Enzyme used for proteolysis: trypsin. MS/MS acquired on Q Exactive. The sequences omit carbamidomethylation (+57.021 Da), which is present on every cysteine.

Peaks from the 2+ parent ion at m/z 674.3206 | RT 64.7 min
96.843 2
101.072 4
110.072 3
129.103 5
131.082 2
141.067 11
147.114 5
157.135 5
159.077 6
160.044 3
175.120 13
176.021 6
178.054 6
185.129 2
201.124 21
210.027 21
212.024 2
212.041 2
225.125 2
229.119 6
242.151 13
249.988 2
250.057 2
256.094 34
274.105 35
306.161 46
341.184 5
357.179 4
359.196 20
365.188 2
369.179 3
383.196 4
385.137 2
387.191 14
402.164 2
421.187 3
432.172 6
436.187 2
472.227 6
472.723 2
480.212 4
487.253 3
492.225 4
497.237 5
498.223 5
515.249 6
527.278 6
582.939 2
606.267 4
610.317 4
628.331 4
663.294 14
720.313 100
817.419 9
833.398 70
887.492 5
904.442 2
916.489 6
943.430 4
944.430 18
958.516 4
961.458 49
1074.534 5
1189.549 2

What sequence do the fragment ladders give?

Given a precursor m/z of 674.3206 and a charge of 2+, the neutral mass equals 1346.627 Da.

y series, read from the C-terminus, starting from water plus a proton (19.018):
y1 175.120: +156.102 = R
y2 306.161: +131.041 = M
y3 421.187: +115.026 = D
y4 492.225: +71.038 = A
y5 606.267: +114.042 = N
y6 663.294: +57.027 = G
y7 720.313: +57.019 = G
y8 833.398: +113.085 = L/I
y9 961.458: +128.060 = Q
y10 1074.534: +113.076 = L/I
From the last y ion to the whole peptide (MH+): 273.10 = possibly C(+57.02) + L/I, or S + W

b series, read from the N-terminus, beginning at a proton (1.007):
b2 159.077: +158.070 = possibly A + S, or G + T
b3 274.105: +115.028 = D
b4 387.191: +113.086 = L/I
b5 515.249: +128.058 = Q
b6 628.331: +113.082 = L/I

From these steps alone: [gap 158.070]DLQLGGNADMR. Any L could be I.

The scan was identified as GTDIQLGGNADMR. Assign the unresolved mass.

GT accounts for the 158.070 gap (calc. 158.069).
Calculated mass 1346.625 Da; observed 1346.627 Da.

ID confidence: near certain
Peak annotations: 720.313 -> y7 | 833.398 -> y8 | 961.458 -> y9 | 306.161 -> y2 | 274.105 -> b3 | 256.094 -> b3-H2O | 201.124 -> int. DI-CO | 359.196 -> a4 | 944.430 -> y9-NH3 | 663.294 -> y6 | 387.191 -> b4 | 175.120 -> y1 | 242.151 -> int. IQ | 141.067 -> b2-H2O | 515.249 -> b5 | 472.227 -> y9-H2O++ | 229.119 -> int. DI | 159.077 -> b2 | 497.237 -> b5-H2O | 1074.534 -> y10 | 498.223 -> b5-NH3 | 357.179 -> int. DIQ | 610.317 -> b6-H2O | 101.072 -> imm Q | 492.225 -> y4 | 606.267 -> y5 | 628.331 -> b6 | 369.179 -> b4-H2O | 421.187 -> y3 | 487.253 -> a5 | 131.082 -> a2 | 472.723 -> y9-NH3++